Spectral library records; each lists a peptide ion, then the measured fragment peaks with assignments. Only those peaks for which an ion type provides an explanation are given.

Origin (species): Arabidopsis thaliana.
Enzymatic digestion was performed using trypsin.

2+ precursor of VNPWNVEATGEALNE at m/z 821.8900
157.1334  15 <int AL-CO>
185.1273  18 <int AL>
186.1232  13 <a2>
187.0716  22 <int GE>
214.1187  30 <b2>
228.1350  23 <int LN>
245.0770  75 <y2-NH3>
256.1454  24 <int PW-CO>
258.1104  21 <int GEA>
262.1036  98 <y2>
284.1388  33 <int PW>
359.1571  26 <int EATG>
371.1935  16 <int GEAL>
375.1885  15 <y3>
398.1815  100 <int NPW>
446.2251  14 <y4>
469.2568  18 <a4>
480.2241  14 <b4-NH3>
497.2523  70 <b4>
512.2291  14 <int NPWN>
594.2681  21 <b5-NH3>
611.2946  44 <b5>
626.2916  27 <int PWNVE>
693.3360  44 <b6-NH3>
697.3291  30 <int PWNVEA>
710.3584  55 <b6>
1268.6028  16 <b12>
Confidence: 99%

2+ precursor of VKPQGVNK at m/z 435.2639
147.1129  2 <y1>
198.1250  1 <int PQ-CO>
226.1194  6 <int PQ>
228.1714  8 <b2>
261.1574  2 <y2>
283.1400  6 <int PQG>
321.6831  11 <y6(2+)>
354.2159  3 <int KPQ>
382.2098  10 <int PQGV>
385.7308  6 <y7(2+)>
417.2465  8 <y4>
496.2498  2 <int PQGVN>
528.2806  2 <y5-NH3>
545.3069  2 <y5>
625.3359  3 <y6-NH3>
642.3580  100 <y6>
Confidence: 99%